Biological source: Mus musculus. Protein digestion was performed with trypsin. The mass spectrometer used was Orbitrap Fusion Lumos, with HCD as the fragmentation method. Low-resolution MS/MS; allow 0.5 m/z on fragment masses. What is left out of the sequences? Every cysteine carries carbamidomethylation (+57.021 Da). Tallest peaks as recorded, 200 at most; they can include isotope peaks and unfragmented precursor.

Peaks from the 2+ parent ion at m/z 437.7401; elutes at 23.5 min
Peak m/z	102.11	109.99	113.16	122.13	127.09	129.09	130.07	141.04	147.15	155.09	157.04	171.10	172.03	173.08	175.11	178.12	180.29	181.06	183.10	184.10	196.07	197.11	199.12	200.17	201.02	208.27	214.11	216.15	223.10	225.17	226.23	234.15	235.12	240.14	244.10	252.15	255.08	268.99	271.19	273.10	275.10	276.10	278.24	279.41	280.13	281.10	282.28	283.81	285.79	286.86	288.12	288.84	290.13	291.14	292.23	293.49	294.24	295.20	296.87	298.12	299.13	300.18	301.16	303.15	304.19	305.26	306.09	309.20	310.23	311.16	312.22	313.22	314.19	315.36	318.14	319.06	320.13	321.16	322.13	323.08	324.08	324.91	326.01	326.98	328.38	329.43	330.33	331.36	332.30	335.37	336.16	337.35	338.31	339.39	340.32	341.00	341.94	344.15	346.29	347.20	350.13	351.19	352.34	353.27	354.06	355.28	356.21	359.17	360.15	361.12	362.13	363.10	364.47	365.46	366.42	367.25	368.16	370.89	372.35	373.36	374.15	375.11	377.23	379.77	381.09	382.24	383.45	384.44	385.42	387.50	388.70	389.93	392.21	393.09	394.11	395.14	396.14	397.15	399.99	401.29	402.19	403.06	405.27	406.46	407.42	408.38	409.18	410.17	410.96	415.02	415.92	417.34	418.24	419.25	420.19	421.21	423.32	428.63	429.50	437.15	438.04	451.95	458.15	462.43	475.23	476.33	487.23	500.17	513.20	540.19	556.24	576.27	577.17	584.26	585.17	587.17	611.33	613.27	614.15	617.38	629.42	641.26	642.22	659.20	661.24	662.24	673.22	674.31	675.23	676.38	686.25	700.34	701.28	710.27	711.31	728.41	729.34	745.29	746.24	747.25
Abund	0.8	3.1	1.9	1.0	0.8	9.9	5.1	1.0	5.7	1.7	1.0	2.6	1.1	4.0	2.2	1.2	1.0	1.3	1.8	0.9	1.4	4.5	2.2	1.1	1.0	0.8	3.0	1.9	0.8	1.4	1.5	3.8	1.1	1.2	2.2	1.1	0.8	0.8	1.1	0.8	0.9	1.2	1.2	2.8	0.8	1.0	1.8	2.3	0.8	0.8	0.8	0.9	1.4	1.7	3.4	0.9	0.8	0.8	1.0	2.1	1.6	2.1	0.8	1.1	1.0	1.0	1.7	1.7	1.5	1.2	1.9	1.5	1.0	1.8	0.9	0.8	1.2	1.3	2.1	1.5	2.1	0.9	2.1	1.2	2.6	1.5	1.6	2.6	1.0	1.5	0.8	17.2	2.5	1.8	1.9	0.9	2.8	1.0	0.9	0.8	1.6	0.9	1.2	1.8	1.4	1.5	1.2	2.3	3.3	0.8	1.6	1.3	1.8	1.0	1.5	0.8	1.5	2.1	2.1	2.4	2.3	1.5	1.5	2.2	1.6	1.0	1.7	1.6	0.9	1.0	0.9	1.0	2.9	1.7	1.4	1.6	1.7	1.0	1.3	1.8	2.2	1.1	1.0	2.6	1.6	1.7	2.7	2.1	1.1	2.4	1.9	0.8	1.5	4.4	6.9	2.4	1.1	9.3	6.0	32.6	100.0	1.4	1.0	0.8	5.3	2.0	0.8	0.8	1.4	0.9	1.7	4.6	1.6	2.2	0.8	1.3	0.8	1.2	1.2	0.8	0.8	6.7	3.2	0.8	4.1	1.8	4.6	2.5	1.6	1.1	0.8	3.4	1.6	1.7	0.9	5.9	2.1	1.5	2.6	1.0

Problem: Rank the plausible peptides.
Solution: GRPTTAGSK (highly likely); or KQAQAGGSK (less likely)
More than one sequence is compatible with the scan.

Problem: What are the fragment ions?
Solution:
ion	m/z
y1-H2O	129.09
prec-H2O 2+	428.63
b7	641.26
b8	728.41
y1	147.15
b2-NH3	197.11
y2	234.15
b7 isotope	642.22
b2	214.11
b6	584.26
b8 isotope	729.34
y3	291.14
y4	362.13
b2-H2O	196.07
b5	513.20
y4-H2O	344.15
b6 isotope	585.17

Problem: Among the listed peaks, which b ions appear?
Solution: b2, b5, b6, b7 and b8.

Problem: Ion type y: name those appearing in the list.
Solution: y1, y2, y3 and y4.